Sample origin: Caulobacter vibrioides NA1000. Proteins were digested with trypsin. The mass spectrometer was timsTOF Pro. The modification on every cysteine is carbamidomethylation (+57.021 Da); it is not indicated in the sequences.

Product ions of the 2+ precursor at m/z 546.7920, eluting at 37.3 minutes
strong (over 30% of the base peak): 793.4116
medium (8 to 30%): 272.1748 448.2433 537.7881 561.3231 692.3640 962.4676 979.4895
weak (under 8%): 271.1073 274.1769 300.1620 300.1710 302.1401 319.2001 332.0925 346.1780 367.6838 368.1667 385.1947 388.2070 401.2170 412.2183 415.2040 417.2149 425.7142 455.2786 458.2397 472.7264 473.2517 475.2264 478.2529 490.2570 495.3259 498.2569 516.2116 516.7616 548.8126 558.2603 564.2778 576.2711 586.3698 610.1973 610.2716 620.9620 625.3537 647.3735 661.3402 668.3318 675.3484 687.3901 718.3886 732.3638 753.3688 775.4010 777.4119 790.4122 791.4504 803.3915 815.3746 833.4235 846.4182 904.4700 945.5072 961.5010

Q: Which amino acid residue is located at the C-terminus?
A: Lysine, K.

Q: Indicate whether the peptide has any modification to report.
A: No.

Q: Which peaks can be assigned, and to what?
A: 319.2001 = y3, 448.2433 = y4, 561.3231 = y5, 692.3640 = y6, 793.4116 = y7, 979.4895 = y8, 300.1710 = b2, 401.2170 = b3, 775.4010 = y7-H2O, 388.2070 = y7-H2O++, 962.4676 = y8-NH3, 272.1748 = a2, 537.7881 = precursor-H2O++, 346.1780 = int. TMI

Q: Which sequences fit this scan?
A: LWTMIETAK
Confidence: 0.99

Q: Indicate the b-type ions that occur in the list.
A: b2 and b3.

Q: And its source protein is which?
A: Citrate lyase beta chain/citryl-CoA lyase subunit (CCNA_03774, A0A0H3CCF9), residues 123 to 131.